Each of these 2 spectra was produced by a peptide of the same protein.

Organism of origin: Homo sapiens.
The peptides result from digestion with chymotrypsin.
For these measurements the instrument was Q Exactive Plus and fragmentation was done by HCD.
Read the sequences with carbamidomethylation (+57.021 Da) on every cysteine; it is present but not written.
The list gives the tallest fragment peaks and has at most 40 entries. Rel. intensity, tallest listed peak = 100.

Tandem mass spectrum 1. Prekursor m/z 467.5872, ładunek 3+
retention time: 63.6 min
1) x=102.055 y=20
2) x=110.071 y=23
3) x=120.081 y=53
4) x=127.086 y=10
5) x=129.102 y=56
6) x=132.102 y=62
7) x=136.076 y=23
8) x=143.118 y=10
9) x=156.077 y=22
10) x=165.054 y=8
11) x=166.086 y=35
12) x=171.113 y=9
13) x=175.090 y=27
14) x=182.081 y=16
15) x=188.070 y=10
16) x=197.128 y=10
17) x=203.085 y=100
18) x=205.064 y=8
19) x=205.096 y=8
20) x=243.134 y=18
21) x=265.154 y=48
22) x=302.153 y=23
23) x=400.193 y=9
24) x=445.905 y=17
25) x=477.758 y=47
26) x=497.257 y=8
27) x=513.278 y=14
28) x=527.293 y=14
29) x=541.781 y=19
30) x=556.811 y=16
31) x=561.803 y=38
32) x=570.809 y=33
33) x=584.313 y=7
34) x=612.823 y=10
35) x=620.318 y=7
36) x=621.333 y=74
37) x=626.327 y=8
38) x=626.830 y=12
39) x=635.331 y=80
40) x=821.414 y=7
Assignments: b12²⁺ 635.331, y1 132.102, b9²⁺ 477.758, b11-H2O²⁺ 561.803, b11²⁺ 570.809, immonium E 102.055, y2-H2O 243.134, b10²⁺ 527.293, b5 513.278, b12-H2O²⁺ M+1 626.830, b4 400.193, b12-H2O²⁺ 626.327, b6 584.313
Peptide: RDAGLAVRDVSEL [99%]

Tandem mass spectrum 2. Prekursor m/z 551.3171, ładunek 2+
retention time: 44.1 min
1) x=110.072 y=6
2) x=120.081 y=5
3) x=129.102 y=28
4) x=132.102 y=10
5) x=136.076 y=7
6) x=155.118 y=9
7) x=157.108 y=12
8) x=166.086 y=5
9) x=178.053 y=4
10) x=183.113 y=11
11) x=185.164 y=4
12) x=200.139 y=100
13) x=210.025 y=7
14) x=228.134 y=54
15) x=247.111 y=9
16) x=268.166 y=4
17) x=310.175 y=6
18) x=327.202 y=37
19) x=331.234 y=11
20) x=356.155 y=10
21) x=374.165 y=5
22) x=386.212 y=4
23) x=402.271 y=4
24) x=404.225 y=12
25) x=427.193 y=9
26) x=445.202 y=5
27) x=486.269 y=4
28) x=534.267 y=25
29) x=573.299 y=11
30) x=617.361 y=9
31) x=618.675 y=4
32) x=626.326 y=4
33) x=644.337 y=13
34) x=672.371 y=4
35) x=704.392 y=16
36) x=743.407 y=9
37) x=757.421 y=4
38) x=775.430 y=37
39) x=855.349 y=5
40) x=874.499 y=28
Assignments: a2 200.139, b2 228.134, y9 775.430, b3 327.202, y10 874.499, y8 704.392, y3 331.234, y1 132.102, y7 617.361, b3-NH3 310.175, y9-H2O 757.421, y4 402.271
Peptide: NLVASGGTAKAL [99%]

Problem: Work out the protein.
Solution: Bifunctional purine biosynthesis protein ATIC (ATIC, P31939).

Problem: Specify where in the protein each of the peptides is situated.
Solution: NLVASGGTAKAL (30-41), RDAGLAVRDVSEL (42-54).

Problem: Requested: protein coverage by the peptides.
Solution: Coverage: 25 of 592 residues, 4%.